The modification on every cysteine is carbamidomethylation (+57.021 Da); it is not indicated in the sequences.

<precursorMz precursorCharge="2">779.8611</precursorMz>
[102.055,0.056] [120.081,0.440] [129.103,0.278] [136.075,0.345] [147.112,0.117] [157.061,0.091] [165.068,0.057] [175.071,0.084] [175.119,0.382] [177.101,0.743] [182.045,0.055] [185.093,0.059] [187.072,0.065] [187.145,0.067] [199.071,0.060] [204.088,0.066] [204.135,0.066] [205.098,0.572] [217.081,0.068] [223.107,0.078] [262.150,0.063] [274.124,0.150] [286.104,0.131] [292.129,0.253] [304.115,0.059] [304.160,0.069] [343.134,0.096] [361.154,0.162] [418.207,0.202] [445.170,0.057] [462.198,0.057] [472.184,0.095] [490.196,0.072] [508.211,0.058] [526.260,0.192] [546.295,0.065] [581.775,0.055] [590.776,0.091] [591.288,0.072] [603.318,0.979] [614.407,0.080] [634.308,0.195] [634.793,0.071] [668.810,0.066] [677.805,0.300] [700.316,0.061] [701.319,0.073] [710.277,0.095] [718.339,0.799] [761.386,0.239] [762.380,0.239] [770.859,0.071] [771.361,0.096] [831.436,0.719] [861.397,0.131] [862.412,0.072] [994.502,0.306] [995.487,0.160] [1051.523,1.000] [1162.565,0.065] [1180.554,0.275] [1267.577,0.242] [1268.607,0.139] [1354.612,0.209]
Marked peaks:
102.055 imm. E
120.081 imm. F
136.075 imm. Y
157.061 int SS-H2O
175.071 int SS
175.119 y1
177.101 a2
187.072 int EG
199.071 int SE-H2O
205.098 b2
217.081 int SE
274.124 b3-H2O
286.104 int SSE-H2O
292.129 b3
304.115 int SSE
304.160 y2
361.154 b4-H2O
418.207 y3
490.196 b5-H2O
508.211 b5
526.260 y9^2
546.295 y4
581.775 y10-H2O^2
590.776 y10^2
603.318 y5
634.308 y11^2
668.810 y12-H2O^2
677.805 y12^2
701.319 y6-NH3
710.277 b7-H2O
718.339 y6
770.859 parent-H2O^2
771.361 parent-NH3^2
831.436 y7
994.502 y8
1051.523 y9
1162.565 y10-H2O
1180.554 y10
1267.577 y11
1354.612 y12
Top hit: GFSSEGYIDGKNER
Confidence: very high
Competing matches: n/a
Mods: none | Monoisotopic mass: 1557.7059 Da | Bond coverage: 12 of 13 | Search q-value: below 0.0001

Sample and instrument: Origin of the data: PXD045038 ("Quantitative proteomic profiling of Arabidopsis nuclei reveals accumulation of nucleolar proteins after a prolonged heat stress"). Species sampled: Arabidopsis thaliana. The study asks how heat stress changes the nuclear proteome of Arabidopsis seedlings. Nuclei were isolated from 15-day-old Col-0 seedlings at 22 °C, after 37 °C for 4 h or 24 h, and after 24 h recovery at 22 °C, with three biological replicates each, and analysed by label-free quantification. The protein sample was treated with trypsin for digestion. Which instrument? Q Exactive Plus.